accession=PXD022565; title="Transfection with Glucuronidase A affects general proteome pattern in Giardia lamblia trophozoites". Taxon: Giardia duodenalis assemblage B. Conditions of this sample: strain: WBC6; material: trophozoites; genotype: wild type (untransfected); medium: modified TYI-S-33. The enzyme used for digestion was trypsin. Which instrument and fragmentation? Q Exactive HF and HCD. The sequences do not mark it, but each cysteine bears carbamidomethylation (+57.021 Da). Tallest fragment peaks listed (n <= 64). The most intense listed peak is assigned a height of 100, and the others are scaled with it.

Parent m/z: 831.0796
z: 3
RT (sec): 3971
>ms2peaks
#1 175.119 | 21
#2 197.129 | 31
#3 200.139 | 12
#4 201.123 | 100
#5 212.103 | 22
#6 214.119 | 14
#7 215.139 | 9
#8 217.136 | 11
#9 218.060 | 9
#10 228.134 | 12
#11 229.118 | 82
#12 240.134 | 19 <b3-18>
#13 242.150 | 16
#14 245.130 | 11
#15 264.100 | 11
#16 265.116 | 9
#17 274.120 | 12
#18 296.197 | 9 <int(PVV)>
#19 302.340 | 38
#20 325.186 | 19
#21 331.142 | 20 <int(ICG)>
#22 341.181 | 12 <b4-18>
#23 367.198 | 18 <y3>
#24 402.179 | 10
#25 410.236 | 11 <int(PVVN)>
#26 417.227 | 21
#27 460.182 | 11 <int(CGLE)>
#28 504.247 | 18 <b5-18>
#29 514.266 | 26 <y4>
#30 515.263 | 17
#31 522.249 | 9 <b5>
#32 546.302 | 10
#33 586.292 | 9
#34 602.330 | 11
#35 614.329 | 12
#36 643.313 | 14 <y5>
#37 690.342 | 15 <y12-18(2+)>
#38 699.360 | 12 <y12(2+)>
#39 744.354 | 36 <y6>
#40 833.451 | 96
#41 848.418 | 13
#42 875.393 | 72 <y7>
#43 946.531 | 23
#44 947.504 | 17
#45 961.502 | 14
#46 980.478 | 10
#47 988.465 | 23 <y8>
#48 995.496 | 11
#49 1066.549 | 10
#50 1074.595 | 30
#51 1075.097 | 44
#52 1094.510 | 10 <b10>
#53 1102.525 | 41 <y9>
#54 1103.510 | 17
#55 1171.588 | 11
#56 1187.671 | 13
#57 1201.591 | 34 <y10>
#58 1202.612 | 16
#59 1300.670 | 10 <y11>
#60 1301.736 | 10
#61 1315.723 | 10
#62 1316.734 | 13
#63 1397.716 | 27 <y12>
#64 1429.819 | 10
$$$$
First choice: ASVTYICGLEPVVNIMTEFGYK [0.99]
Mods: only the fixed ones; Explained intensity: 33%; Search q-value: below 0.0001